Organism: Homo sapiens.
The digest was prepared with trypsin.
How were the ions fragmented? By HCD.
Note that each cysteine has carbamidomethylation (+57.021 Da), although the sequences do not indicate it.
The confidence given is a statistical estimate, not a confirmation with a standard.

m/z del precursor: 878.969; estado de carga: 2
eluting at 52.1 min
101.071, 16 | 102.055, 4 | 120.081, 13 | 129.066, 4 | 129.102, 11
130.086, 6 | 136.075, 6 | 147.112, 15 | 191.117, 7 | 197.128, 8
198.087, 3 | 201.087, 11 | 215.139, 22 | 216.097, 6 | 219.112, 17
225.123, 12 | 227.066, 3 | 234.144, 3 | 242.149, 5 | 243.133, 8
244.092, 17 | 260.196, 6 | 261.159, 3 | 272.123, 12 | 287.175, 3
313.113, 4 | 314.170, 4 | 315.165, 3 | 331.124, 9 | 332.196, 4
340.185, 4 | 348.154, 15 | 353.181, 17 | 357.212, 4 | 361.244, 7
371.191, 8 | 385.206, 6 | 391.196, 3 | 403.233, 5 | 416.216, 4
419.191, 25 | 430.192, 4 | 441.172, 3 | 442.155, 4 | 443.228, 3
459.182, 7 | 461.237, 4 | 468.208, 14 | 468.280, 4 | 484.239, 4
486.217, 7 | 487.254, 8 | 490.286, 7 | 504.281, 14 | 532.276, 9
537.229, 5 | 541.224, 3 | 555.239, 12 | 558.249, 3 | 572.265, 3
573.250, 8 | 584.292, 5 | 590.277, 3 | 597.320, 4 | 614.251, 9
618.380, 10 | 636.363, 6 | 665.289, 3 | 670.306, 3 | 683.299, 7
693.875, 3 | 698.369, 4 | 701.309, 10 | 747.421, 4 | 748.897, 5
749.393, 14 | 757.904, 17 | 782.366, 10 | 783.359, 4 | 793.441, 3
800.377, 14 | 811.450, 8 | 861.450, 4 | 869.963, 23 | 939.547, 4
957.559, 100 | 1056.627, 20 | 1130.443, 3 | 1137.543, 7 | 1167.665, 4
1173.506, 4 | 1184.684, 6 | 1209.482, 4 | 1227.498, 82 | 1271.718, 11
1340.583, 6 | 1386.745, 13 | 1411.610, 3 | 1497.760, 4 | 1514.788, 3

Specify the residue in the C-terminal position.
Lysine (K).

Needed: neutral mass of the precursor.
First m/z − 1.00728, then × 2: 1755.923 Da.

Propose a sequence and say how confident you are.
EIQDSQVPLEKETLK
Reliability: 99%

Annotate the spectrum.
y1 (147.11) | y2 (260.20) | y3 (361.24) | y4 (490.29) | y5 (618.38) | y6 (747.42) | y8 (957.56) | y9 (1056.63) | y10 (1184.68) | y11 (1271.72) | y11²⁺ (636.36) | y12 (1386.75) | y12²⁺ (693.88) | y13²⁺ (757.90) | b2 (243.13) | b3 (371.19) | b4 (486.22) | b5 (573.25) | b6 (701.31) | b7 (800.38) | y1-H2O (129.10) | y1-NH3 (130.09) | y8-H2O (939.55) | y10-NH3 (1167.67) | y13-H2O²⁺ (748.90) | y13-NH3²⁺ (749.39) | b2-H2O (225.12) | b3-H2O (353.18) | b4-H2O (468.21) | b5-H2O (555.24) | b6-H2O (683.30) | b7-H2O (782.37) | a1 (102.06) | a2 (215.14) | p-H2O²⁺ (869.96) | internal-VP (197.13) | internal-SQ-H2O (198.09) | internal-SQ (216.10) | internal-IQ (242.15) | internal-QD (244.09) | internal-QDS-H2O (313.11) | internal-SQV (315.17) | internal-QDS (331.12) | internal-PLE (340.19) | internal-DSQV (430.19) | internal-QDSQ (459.18) | internal-PLEK (468.28) | internal-PLEKE (597.32) | internal-PLEKET (698.37) | Q immonium (101.07)
Likely co-fragmented peptide: FAEALPSDEEGESYSK/2 at m/z 879.89, with b2 (219.11) | y2 (234.14) | b3 (348.15) | b4 (419.19) | y4 (484.24) | b5 (532.28) | y6 (670.31) | y10 (1130.44) | y11 (1227.50) | y12 (1340.58) | y13 (1411.61)